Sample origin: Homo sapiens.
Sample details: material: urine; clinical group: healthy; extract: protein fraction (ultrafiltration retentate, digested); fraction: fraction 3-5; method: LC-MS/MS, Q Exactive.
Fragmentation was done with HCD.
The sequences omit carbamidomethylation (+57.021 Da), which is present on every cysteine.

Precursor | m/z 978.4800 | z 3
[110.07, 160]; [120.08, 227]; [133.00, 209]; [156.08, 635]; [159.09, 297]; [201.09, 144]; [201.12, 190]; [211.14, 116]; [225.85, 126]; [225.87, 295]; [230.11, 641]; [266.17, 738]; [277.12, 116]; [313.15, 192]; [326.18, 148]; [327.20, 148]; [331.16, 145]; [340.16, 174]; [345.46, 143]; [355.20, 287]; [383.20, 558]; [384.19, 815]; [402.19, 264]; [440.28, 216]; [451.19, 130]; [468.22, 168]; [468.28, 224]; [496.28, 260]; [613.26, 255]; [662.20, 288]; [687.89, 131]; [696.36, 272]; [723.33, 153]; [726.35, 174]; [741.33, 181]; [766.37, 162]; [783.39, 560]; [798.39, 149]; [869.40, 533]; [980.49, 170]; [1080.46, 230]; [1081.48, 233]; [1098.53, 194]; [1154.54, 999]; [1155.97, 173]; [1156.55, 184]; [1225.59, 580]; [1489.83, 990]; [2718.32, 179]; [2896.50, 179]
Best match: TQTAPGGQGAPWAEELLAGWQSAELGGLH isolated at M+1
Estimated probability: 90%
Modifications: none; Elemental formula: C130H194N36O42; Matched intensity: 54%; Bonds covered: 12 of 28; Source protein: Roundabout homolog 4 (ROBO4, Q8WZ75); Position in protein: 286-314; Taxon: Homo sapiens; Precursor neutral mass: 2932.418 Da (M+1 peak)
Matched peaks: 1154.54 y11 | 384.19 b4-H2O | 230.11 b2 | 156.08 y1 | 1225.59 y12 | 783.39 y8 | 383.20 y4 | 869.40 b10 | 159.09 immonium W | 696.36 y7 | 402.19 b4 | 496.28 y5 | 613.26 internal PWAEE | 313.15 b3-H2O | 340.16 internal PGGQ | 468.22 internal PGGQGA | 110.07 immonium H | 723.33 b8-H2O | 326.18 y3 | 331.16 b3 | 201.09 internal AE